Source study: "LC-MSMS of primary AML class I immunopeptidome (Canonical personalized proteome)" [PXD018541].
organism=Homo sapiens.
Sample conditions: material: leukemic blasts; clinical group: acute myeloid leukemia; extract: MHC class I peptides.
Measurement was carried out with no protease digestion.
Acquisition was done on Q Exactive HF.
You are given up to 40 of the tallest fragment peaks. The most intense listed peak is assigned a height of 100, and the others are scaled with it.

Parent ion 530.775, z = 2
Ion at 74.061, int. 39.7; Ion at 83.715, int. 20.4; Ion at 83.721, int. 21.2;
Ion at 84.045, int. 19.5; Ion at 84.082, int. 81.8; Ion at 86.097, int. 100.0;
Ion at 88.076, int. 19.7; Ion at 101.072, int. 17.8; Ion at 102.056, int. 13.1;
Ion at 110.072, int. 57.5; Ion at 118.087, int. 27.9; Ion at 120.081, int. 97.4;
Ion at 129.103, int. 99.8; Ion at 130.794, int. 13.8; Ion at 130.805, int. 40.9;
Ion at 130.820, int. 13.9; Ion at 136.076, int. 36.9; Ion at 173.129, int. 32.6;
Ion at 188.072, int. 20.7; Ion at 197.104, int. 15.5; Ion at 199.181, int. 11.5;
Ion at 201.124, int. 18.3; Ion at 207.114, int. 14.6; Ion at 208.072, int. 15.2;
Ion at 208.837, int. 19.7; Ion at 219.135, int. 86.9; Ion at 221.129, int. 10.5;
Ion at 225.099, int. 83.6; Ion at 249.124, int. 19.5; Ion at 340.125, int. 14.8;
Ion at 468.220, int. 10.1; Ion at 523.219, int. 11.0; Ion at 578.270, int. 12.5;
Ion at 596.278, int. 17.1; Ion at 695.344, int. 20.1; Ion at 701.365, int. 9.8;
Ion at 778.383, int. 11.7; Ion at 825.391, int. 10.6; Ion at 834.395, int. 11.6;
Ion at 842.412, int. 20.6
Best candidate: SHDKQVFTV
P(correct): 99%
Modifications: none; Backbone bonds with an ion: 7 of 8; Protein match: Coiled-coil domain-containing protein 82 (CCDC82, Q8N4S0); Order not fixed by the main ion series: S1-H2
Annotated peaks: T immonium 74.061 | Q-17 immonium 84.045 | K-17 immonium 84.082 | Q immonium 101.072 | H immonium 110.072 | y1 118.087 | F immonium 120.081 | a2 197.104 | y2-18 201.124 | y2 219.135 | int(FT-28) 221.129 | b2 225.099 | int(FT) 249.124 | b3 340.125 | b4 468.220 | b5-18 578.270 | b5 596.278 | b6 695.344 | b7-17 825.391 | b7 842.412